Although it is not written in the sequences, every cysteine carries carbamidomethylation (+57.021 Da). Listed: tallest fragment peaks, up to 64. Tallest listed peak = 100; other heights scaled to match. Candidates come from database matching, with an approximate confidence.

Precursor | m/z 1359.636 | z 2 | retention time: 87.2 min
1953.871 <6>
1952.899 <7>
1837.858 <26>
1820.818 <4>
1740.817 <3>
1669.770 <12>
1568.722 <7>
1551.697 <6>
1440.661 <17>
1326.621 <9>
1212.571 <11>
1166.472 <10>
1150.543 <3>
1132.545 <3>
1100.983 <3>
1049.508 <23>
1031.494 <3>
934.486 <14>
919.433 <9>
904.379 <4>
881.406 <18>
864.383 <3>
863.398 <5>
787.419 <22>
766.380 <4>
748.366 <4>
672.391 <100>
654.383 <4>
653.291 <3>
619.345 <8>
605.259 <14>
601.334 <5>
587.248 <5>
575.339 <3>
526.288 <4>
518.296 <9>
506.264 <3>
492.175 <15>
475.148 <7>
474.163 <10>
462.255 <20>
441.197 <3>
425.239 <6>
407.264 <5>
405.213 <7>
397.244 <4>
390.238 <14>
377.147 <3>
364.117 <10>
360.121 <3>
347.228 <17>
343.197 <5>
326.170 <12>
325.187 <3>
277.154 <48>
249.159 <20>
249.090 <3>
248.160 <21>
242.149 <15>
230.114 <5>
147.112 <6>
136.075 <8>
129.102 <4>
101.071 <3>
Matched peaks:
147.112  y1
248.160  y2
347.228  y3
462.255  y4
575.339  y5
672.391  y6
787.419  y7
934.486  y8
1212.571  y10
1326.621  y11
1440.661  y12
1568.722  y13
1740.817  y15
1837.858  y16
919.433  y16++
1952.899  y17
1100.983  y19++
277.154  b2
390.238  b3
518.296  b4
619.345  b5
766.380  b6
881.406  b7
1150.543  b10
129.102  y1-H2O
654.383  y6-H2O
1551.697  y13-NH3
1820.818  y16-NH3
601.334  b5-H2O
748.366  b6-H2O
863.398  b7-H2O
864.383  b7-NH3
1031.494  b9-H2O
249.159  a2
230.114  internal-QT
242.149  internal-IQ
249.090  internal-TM[Oxidation]
325.187  internal-IQT-H2O
326.170  internal-DPL
343.197  internal-IQT
360.121  internal-M[Oxidation]DP
364.117  internal-TM[Oxidation]D
377.147  internal-QTM[Oxidation]
405.213  internal-YIQ
425.239  internal-PLDV
441.197  internal-DPLD
492.175  internal-QTM[Oxidation]D
526.288  internal-PLDVT
101.071  imm. Q
136.075  imm. Y
Best match: LYIQTM[Oxidation]DPATQNNYDFDPLDVTK, 0.99
Modifications: oxidation on M6; Molecular formula: C120H180N28O42S; Intensity explained: 84%; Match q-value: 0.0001; Observed mass: 2717.257 Da; Stretches of unproven order: L1-Y2, A9-T10, Y14-D15

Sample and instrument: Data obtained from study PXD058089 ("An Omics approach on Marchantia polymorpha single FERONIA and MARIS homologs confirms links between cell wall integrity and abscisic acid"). The sample under study is from Marchantia polymorpha. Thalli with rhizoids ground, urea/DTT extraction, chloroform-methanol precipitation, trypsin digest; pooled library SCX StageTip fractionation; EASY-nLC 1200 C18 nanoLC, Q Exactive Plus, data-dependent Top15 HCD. Recorded for this sample: run type: fraction series; material: thallus with rhizoids; pooled conditions: Tak-1, Tak-2, Mpfer-1, Mpmri-1; extract: strong cation exchange fractionation; fraction: SCX fraction 5. Protein cleavage by trypsin. Mass spectrometer: Q Exactive Plus. Fragmentation method: HCD.